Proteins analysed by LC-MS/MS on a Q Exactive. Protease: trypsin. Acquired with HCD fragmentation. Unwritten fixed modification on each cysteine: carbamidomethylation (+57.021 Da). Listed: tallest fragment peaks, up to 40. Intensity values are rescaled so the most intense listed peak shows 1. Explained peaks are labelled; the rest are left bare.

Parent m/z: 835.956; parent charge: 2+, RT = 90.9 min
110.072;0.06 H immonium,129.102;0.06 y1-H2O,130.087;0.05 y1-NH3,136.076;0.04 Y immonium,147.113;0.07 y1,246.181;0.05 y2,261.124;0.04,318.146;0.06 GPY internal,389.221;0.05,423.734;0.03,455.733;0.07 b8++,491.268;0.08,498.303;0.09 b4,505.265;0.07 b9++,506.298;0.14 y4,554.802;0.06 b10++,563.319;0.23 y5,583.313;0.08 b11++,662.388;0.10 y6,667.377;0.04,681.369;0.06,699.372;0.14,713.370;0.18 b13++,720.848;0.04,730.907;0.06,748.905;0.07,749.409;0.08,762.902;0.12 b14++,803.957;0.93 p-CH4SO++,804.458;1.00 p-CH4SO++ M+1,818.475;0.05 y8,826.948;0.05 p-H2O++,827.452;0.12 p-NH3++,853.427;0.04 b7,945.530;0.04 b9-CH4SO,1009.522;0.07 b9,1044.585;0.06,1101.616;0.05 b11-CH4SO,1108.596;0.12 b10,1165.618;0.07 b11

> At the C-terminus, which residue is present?
It is lysine (K).

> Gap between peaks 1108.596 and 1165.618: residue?
The two peaks differ by 57.022; this matches glycine (G), residue mass 57.021.

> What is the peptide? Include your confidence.
IRIDAM[Oxidation]HGVVGPYVK
Confidence: 99%
Also possible: none

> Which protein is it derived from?
Phosphoglucomutase-1 (PGM1, P36871), residues 220 to 234.

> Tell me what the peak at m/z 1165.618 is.
m/z 1165.618 is due to b11, that is, the first 11 residues (IRIDAMHGVVG), charge 1+.